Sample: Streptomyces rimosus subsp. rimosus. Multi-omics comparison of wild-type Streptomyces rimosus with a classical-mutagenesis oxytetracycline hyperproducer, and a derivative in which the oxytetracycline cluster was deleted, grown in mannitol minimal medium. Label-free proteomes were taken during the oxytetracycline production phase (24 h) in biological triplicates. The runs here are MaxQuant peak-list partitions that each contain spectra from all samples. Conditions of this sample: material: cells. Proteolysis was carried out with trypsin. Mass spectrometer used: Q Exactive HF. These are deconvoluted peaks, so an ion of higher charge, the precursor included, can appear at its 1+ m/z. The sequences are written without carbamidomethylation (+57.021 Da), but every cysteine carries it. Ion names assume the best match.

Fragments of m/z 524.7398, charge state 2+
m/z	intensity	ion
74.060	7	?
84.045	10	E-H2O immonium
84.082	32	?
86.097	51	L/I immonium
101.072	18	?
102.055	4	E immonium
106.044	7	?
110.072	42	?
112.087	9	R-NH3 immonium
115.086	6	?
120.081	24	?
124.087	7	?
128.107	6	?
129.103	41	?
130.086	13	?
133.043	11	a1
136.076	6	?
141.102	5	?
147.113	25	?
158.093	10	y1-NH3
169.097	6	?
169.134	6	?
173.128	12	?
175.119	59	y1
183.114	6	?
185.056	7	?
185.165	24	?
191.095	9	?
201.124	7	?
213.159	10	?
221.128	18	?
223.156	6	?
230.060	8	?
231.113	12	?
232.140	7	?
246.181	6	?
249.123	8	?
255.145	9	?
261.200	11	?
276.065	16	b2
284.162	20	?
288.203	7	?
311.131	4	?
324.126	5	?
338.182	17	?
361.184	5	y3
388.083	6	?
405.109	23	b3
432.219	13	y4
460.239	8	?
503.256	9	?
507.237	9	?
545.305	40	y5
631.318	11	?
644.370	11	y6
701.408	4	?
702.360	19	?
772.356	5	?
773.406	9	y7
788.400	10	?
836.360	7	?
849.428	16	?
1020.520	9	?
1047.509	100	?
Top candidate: CDEVLAADR (confidence 0.99)
PTMs: only the fixed ones
Chemical formula: C41H69N13O17S
Precursor error: -0.4 ppm
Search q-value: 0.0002
Taxon: Streptomyces rimosus
Residues whose order the peaks leave open: C1-D2, A7-D8